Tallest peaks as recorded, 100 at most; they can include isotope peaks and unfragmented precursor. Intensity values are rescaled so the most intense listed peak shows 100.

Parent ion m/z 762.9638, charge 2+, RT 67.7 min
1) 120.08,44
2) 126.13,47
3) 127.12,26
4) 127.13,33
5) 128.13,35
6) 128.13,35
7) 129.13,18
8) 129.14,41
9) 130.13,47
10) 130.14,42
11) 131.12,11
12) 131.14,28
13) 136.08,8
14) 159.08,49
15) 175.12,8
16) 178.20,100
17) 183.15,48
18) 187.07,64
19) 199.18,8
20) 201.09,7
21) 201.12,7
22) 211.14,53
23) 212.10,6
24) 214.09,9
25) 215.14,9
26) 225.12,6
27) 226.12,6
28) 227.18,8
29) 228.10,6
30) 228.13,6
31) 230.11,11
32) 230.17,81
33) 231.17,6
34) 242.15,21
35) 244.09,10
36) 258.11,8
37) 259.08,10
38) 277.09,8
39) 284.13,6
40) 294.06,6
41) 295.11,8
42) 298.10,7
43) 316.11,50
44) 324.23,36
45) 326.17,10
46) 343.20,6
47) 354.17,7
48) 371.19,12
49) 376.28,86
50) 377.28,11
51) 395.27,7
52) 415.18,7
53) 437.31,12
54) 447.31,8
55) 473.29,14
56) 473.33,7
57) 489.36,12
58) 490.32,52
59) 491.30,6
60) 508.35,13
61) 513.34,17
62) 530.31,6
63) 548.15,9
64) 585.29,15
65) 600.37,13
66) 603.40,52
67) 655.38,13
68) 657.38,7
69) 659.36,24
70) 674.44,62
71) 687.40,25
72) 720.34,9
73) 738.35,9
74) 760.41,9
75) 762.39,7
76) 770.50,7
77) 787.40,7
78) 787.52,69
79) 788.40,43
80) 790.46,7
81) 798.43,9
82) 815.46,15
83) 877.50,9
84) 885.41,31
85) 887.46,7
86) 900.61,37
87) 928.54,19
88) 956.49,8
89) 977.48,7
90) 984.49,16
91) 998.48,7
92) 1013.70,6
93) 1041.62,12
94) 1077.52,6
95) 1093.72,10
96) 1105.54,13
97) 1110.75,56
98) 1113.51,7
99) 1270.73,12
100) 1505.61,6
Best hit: DAEVPIILAINK[+229.1629] [99%]
Mods: a TMT 6/10/11-plex tag on K12 | Intensity explained: 56% | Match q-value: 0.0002 | Taxon: Mus musculus | Order taken from the database: D1-A2
Annotated peaks: {"126.13": "tag reporter", "127.12": "tag reporter", "127.13": "tag reporter", "128.13": "tag reporter", "128.13": "tag reporter", "129.13": "tag reporter", "129.14": "tag reporter", "130.13": "tag reporter", "130.14": "tag reporter", "131.14": "tag reporter", "159.08": "a2", "187.07": "b2", "230.17": "tag ion", "231.17": "tag ion isotope", "298.10": "b3-H2O", "316.11": "b3", "324.23": "internal PII", "326.17": "internal EVP", "376.28": "y1", "377.28": "y1 isotope", "415.18": "b4", "437.31": "internal PIIL", "473.29": "y2-NH3", "490.32": "y2", "508.35": "internal PIILA", "603.40": "y3", "674.44": "y4", "770.50": "y5-NH3", "787.52": "y5", "900.61": "y6", "1013.70": "y7", "1093.72": "y8-NH3", "1110.75": "y8"}

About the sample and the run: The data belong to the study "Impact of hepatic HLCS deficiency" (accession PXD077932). In terms of species, the sample is from Mus musculus. Experimental condition: run type: fraction series; material: liver; genotype: Hlcs floxed; time: 24 h fasted; tmt mix: eGFP-injected control and iCre-injected Hlcs liver knockout; fraction: 3. The proteins were cleaved with trypsin. Instrument: Orbitrap Fusion Lumos (fragmentation by HCD).